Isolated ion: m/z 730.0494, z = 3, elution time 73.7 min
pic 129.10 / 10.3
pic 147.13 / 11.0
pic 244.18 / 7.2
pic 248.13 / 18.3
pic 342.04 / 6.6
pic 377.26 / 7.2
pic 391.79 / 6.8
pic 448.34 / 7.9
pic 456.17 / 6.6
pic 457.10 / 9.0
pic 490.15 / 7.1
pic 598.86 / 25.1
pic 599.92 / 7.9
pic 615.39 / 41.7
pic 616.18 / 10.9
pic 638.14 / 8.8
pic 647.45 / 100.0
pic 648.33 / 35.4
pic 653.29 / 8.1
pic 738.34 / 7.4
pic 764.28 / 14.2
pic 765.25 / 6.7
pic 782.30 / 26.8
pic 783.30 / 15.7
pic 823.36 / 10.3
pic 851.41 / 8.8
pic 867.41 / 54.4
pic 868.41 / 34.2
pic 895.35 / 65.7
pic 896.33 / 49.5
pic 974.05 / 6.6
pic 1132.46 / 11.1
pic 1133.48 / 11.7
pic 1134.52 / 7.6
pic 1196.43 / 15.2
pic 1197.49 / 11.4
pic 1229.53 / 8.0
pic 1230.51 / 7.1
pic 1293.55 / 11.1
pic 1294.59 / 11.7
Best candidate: IEGRPGATLPPM(ox)DFSILETK
Chance of being right: 0.90
Formula: C97H158N24O31S; Matched intensity: 59%; Bond coverage: 8 of 19; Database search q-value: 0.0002; Protein match: Pyruvate carboxylase (LOC108715122, A0A1L8GCZ4); Residues: 974-993; Neutral mass: 2187.126 Da; Order not shown by the fragments: I1-R4, P5-T8, P11-I16
Annotated peaks: 147.13 (y(1) +K), 248.13 (y(2) +T), 377.26 (y(3) +E), 490.15 (y(4) +L), 1196.43 (y(10)), 598.86 (y(10)^2), 1293.55 (y(11) +P), 647.45 (y(11)^2), 867.41 (y(16)^2), 456.17 (b(4)), 782.30 (b(8)), 391.79 (b(8)^2), 895.35 (b(9) +L), 448.34 (b(9)^2), 129.10 (y(1)-H2O), 638.14 (y(11)-H2O^2), 764.28 (b(8)-H2O), 653.29 (a(7)), 783.30 (b(8) 13C), 1197.49 (y(10) 13C)

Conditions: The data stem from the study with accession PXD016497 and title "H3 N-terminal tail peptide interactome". The sample was obtained from Xenopus laevis. Conditions of this sample: material: egg extract; extract: biotinylated H3.3 N-terminal tail peptide pull-down, streptavidin beads. The protease here was trypsin. The fragmentation method was HCD, and the measurements were made on Orbitrap Fusion. MS2 resolution: low (0.5 m/z tolerance).